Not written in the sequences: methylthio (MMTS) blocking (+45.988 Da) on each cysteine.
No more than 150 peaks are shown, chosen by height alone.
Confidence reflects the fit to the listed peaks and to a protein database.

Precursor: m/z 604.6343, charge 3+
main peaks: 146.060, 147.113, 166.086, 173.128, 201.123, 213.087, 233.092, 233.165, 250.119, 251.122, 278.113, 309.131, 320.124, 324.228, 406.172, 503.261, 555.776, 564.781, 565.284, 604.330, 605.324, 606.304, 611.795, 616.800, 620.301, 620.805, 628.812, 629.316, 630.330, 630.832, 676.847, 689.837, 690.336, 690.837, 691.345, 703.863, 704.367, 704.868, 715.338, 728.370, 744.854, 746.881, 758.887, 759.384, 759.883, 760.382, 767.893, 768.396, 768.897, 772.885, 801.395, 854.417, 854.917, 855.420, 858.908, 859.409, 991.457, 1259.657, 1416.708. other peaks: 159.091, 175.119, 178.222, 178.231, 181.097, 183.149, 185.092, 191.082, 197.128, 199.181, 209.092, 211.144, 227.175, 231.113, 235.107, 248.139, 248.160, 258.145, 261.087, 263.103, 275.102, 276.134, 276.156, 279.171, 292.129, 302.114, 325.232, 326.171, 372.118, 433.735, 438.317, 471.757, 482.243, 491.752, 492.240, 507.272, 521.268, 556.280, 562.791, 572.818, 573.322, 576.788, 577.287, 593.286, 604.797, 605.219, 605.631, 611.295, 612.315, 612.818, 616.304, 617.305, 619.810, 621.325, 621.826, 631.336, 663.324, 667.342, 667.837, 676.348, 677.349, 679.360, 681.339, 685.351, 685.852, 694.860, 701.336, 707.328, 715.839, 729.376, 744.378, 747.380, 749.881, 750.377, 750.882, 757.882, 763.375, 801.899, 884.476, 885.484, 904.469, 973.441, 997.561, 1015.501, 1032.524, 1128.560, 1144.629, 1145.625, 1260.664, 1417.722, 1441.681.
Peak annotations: 166.086 (y1 +F); 279.171 (y2 +L); 503.261 (y4 +HS); 728.370 (y6 +PQ); 884.476 (y7 +R); 997.561 (y8 +L); 1144.629 (y9 +F); 572.818 (y9++); 1259.657 (y10 +D); 630.330 (y10++); 703.863 (y11++ +F); 767.893 (y12++ +Q); 278.113 (b2 +NY); 406.172 (b3 +Q); 433.735 (y7-H2O++); 621.325 (y10-H2O++); 694.860 (y11-H2O++); 758.887 (y12-H2O++); 759.384 (y12-NH3++); 261.087 (b2-NH3); 715.338 (b11-NH3++); 250.119 (a2); 251.122 (a2 M+1); 573.322 (y9++ M+1); 630.832 (y10++ M+1); 631.336 (y10++ M+2); 704.367 (y11++ M+1); 704.868 (y11++ M+2); 715.839 (b11-NH3++ M+1); 729.376 (y6 M+1); 759.883 (y12-NH3++ M+1); 760.382 (y12-NH3++ M+2); 768.396 (y12++ M+1); 768.897 (y12++ M+2); 885.484 (y7 M+1); 1145.625 (y9 M+1); 1260.664 (y10 M+1)
First choice: NYQFDFLRPQHSLF, confident
Calculated monoisotopic mass: 1810.8791 Da
Error: +1.1 ppm
Explained intensity: 35%
Precursor neutral mass: 1810.881 Da
Cleavage: one end was not made by the enzyme

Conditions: The biological source of the sample is Mus musculus. Proteolysis: trypsin. Frag. method: HCD.